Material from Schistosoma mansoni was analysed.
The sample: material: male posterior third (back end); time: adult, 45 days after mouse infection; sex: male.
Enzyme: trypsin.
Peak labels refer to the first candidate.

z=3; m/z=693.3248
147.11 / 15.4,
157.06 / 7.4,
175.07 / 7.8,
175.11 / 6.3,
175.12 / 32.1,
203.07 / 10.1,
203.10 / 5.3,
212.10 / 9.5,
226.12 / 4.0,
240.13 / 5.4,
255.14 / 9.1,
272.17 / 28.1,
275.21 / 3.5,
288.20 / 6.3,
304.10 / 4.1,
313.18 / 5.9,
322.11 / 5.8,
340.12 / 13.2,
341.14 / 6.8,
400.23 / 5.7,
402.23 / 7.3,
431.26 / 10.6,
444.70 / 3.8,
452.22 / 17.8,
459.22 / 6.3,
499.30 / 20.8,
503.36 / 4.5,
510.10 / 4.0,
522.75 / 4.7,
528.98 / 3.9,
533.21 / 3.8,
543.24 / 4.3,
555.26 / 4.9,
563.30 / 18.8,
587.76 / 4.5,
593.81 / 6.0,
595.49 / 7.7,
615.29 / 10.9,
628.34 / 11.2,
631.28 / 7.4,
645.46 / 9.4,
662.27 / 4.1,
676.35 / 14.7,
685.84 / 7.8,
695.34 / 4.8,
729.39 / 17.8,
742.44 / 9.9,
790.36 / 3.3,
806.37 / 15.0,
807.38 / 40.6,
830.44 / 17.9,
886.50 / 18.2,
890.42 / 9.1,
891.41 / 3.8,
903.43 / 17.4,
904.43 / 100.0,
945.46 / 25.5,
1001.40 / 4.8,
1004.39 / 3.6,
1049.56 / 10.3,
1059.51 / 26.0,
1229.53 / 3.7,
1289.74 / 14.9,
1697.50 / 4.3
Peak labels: {"y1": 175.12, "y2": 272.17, "y4": 499.30, "y5": 628.34, "y6": 729.39, "y7": 830.44, "y8": 945.46, "y9": 1059.51, "b2": 203.07, "b5": 533.21, "y2-NH3": 255.14, "a2": 175.07, "internal KNDT": 459.22}
Call: SDSKDETQKNDTTENIPR - 99%
Modifications: none
Monoisotopic mass: 2076.9560 Da
Precursor error: -1.6 ppm
Protein: SBF2 domain-containing protein (A0A3Q0KMZ7)
Location: 90-107
Organism: Schistosoma mansoni